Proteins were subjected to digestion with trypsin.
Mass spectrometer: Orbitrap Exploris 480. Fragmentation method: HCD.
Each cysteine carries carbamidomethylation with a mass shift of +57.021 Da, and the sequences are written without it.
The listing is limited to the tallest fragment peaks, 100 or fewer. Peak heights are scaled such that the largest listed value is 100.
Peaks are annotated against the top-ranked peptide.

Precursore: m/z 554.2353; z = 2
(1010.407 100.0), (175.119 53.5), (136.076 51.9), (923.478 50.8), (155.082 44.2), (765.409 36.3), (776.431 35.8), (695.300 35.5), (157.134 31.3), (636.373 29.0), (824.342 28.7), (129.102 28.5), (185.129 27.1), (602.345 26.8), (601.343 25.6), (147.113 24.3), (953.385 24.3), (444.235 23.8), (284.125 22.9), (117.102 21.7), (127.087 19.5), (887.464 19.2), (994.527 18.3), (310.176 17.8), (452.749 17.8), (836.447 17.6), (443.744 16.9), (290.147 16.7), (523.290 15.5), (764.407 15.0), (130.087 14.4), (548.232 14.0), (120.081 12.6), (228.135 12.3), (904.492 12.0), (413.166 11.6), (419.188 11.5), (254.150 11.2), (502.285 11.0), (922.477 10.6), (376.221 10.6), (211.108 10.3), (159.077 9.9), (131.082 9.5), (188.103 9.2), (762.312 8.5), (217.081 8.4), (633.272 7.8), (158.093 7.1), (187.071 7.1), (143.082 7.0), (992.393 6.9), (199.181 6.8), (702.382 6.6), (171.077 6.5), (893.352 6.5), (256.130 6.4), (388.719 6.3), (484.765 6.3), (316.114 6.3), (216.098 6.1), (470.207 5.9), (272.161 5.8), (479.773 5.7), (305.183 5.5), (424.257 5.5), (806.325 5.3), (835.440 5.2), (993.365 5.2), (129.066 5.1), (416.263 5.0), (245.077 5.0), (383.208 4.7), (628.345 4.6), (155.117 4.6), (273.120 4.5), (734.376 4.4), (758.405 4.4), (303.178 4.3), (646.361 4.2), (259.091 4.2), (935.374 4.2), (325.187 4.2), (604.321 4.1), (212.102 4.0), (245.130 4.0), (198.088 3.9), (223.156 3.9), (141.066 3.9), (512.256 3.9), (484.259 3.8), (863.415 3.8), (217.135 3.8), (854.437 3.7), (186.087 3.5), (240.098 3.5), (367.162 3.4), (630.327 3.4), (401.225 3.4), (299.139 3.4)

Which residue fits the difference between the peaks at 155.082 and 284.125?
Observed 129.043, residue mass 129.043, matched to glutamate (E).

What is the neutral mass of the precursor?
Applying (m/z − 1.00728) × 2 yields 1106.456 Da.

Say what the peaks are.
175.119: y1, 290.147: y2, 419.188: y3, 548.232: y4, 695.300: y5, 824.342: y6, 953.385: y7, 1010.407: y8, 155.082: b2, 284.125: b3, 413.166: b4, 158.093: y1-NH3, 273.120: y2-NH3, 806.325: y6-H2O, 935.374: y7-H2O, 992.393: y8-H2O, 127.087: a2, 256.130: a3, 316.114: int(GEE), 120.081: imm. F

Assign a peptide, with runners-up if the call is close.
{"PGEEFEEDR": "confident"}

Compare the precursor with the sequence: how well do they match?
Against the calculated m/z of 554.2331, the error is +4.0 ppm.

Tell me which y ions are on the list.
y1, y2, y3, y4, y5, y6, y7 and y8.